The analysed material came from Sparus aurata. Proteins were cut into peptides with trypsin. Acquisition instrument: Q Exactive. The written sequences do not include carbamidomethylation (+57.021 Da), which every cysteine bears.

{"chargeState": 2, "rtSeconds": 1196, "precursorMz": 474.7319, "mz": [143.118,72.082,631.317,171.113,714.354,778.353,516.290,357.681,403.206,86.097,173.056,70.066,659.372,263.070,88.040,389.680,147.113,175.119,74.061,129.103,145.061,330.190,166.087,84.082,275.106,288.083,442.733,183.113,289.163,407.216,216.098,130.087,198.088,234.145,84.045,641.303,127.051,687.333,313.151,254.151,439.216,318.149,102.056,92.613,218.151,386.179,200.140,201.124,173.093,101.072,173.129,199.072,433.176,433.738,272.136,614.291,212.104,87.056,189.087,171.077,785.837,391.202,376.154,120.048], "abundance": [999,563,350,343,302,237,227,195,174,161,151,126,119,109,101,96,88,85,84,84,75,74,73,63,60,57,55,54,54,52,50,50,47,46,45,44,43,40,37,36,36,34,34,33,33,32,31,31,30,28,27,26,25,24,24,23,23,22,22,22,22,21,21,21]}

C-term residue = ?
Residue: arginine (R).

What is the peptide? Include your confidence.
AVM[Oxidation]DLNNR
Conf.: 99%

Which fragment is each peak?
y1 175.119, y2 289.163, y3 403.206, y4 516.290, y5 631.317, y6 778.353, y6++ 389.680, y7++ 439.216, b2 171.113, b3 318.149, b4 433.176, y2-NH3 272.136, y3-NH3 386.179, y5-NH3 614.291, y6-CH4SO 714.354, y6-CH4SO++ 357.681, y7-CH4SO++ 407.216, b3-CH4SO 254.151, a2 143.118, prec-CH4SO++ 442.733, int(M[Oxidation]D) 263.070, int(M[Oxidation]DL) 376.154, imm. V 72.082, imm. L/I 86.097, imm. N 87.056, imm. D 88.040

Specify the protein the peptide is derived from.
U2 small nuclear RNA auxiliary factor 1 (U2AF1, A0A671W024), residues 126 to 133.

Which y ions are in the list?
y1, y2, y3, y4, y5, y6 and y7.